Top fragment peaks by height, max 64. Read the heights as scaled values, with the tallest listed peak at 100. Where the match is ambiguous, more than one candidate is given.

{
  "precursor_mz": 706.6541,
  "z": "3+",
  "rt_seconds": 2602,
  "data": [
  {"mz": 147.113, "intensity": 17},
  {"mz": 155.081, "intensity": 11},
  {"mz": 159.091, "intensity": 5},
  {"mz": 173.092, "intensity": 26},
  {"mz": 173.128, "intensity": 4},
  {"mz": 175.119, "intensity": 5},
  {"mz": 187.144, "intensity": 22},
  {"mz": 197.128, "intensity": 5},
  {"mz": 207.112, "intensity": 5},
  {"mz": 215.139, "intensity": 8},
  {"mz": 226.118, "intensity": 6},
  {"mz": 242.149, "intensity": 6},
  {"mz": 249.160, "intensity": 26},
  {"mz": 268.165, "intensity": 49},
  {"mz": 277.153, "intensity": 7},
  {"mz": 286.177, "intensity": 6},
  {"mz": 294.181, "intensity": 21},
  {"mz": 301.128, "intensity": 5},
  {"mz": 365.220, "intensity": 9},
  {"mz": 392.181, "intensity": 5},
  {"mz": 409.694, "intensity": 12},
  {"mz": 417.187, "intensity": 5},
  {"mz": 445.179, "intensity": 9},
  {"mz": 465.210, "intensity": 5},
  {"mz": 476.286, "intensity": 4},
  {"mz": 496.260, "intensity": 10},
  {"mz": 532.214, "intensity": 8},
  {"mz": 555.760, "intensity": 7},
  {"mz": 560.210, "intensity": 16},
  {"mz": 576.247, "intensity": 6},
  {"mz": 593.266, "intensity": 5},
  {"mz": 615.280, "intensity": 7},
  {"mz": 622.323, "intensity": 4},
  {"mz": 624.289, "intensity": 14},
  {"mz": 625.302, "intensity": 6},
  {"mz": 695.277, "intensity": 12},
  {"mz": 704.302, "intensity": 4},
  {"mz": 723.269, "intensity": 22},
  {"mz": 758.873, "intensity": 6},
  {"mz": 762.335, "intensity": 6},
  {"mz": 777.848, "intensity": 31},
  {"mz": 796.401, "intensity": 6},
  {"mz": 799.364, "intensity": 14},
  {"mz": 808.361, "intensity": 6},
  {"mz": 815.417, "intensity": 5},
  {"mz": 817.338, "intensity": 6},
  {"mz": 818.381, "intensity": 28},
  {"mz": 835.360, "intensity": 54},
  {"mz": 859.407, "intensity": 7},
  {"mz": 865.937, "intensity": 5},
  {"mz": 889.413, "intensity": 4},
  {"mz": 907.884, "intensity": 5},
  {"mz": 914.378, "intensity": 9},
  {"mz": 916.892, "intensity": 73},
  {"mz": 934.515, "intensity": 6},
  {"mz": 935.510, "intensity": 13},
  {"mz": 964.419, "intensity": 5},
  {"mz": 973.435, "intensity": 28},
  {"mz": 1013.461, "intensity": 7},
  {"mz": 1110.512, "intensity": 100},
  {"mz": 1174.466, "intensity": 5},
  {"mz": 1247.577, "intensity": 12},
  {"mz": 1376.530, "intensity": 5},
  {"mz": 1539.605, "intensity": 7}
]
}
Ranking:
- ATLYDGSYHPVDSSEMAFK (high, 99%)
Formula: C94H136N22O32S | Monoisotopic mass: 2116.9412 Da | Bonds covered: 13 of 18 | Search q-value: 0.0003 | Residues the ladder does not order: A1-T2, G6-Y8, V11-D12
Explained peaks:
y1: 147.113
b2-H2O: 155.081
b2: 173.092
int. TL-CO: 187.144
int. PV: 197.128
int. TL: 215.139
b3-H2O: 268.165
y2-NH3: 277.153
b3: 286.177
y2: 294.181
int. YH: 301.128
y3: 365.220
int. LYD: 392.181
int. GSYH: 445.179
y4: 496.260
y10(2+): 555.760
y11-H2O(2+): 615.280
y11(2+): 624.289
y5: 625.302
y14(2+): 777.848
y7: 799.364
y15(2+): 835.360
y16-H2O(2+): 907.884
y16(2+): 916.892
y17(2+): 973.435
y9: 1013.461
y10: 1110.512
y11: 1247.577

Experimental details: Proteolytic enzyme: trypsin.